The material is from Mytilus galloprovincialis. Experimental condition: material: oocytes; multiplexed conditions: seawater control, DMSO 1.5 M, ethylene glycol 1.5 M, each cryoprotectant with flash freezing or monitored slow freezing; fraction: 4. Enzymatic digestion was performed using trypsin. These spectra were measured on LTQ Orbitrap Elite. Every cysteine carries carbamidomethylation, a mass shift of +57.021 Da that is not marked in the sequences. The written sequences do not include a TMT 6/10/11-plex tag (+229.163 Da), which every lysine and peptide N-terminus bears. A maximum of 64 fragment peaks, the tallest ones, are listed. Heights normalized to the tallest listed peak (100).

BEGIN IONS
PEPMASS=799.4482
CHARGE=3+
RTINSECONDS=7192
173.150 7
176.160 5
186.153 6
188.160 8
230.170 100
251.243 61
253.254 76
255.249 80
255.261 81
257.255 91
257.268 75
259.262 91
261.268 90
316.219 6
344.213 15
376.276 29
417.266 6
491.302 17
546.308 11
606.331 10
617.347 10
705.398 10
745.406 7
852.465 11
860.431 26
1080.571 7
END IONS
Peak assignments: tag ion at 230.17, a1 at 316.22, b1 at 344.21, y1 at 376.28, a2 at 417.27, y2 at 491.30, b3 at 546.31, y3 at 606.33, b4 at 617.35, y4 at 705.40, b5 at 745.41, y5 at 852.47, b6 at 860.43, y7 at 1080.57
Putative peptide: NTTAQDKVEVFVDDK (prob. 0.99)
Mods: only the fixed ones
Elemental formula: C97[13C]12H177N22[15N]3O34
Precursor error: +1.0 ppm
Share of listed intensity explained: 28%
Cleavages seen: 11 of 14
Source protein: NADH-ubiquinone oxidoreductase 75 kDa subunit, mitochondrial (MGAL_10B061494, A0A8B6H6W6)
Protein's organism: Mytilus galloprovincialis
Peptide ends: one end was not made by the enzyme